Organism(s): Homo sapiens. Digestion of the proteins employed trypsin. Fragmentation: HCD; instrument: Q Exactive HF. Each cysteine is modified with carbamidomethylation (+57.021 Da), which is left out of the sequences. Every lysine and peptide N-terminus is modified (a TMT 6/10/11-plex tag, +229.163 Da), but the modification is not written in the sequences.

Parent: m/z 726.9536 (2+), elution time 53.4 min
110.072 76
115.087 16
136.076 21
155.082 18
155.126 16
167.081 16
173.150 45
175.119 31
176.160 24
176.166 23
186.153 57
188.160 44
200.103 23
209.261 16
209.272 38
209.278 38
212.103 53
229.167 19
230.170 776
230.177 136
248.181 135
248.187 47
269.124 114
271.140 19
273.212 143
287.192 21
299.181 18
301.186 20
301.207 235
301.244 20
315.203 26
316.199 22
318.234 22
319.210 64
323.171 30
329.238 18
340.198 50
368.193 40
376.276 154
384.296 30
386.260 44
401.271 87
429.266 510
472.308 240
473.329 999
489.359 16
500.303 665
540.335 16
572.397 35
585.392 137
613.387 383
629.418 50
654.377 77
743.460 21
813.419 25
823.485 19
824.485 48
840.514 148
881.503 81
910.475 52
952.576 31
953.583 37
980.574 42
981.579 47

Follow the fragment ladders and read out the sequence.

A neutral mass of 1451.893 Da follows from the precursor at m/z 726.9536 with charge 2+.

Starting from water plus a proton (19.018), the y series reads from the C-terminus:
y1 376.276: +357.258 = K(+229.16)
y2 473.329: +97.053 = P
y3 572.397: +99.068 = V
y4 629.418: +57.021 = G
y5 743.460: +114.042 = N
y6 840.514: +97.054 = P
End of the y ladder to MH+: 612.39 = a gap, left open

b series, read from the N-terminus, beginning at a proton (1.007):
b1 301.207: +300.200 = A with the terminal +229.16
b2 429.266: +128.059 = Q
b3 500.303: +71.037 = A
b4 613.387: +113.084 = L/I
b6 824.485: +211.098 = a gap consistent with N + P
b7 881.503: +57.018 = G
b8 980.574: +99.071 = V
Subtract the last b ion from the whole peptide (MH+, less water): 454.32 = a gap consistent with K(+229.16) + P

The matching sequence is AQALPNGVPK, which has a calculated mass of 1451.887 Da. Telling L from I takes more than these masses.

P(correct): 99%
Annotation: 200.103 internal QA | 212.103 internal PN | 230.170 tag ion | 269.124 internal PNG | 271.140 internal NGV | 273.212 a(1) | 301.207 b(1) | 368.193 internal PNGV | 376.276 y(1) | 401.271 a(2) | 429.266 b(2) | 472.308 a(3) | 473.329 y(2) | 500.303 b(3) | 572.397 y(3) | 585.392 a(4) | 613.387 b(4) | 629.418 y(4) | 743.460 y(5) | 823.485 y(6)-17 | 824.485 b(6) | 840.514 y(6) | 881.503 b(7) | 952.576 a(8) | 953.583 a(8)+i | 980.574 b(8) | 981.579 b(8)+i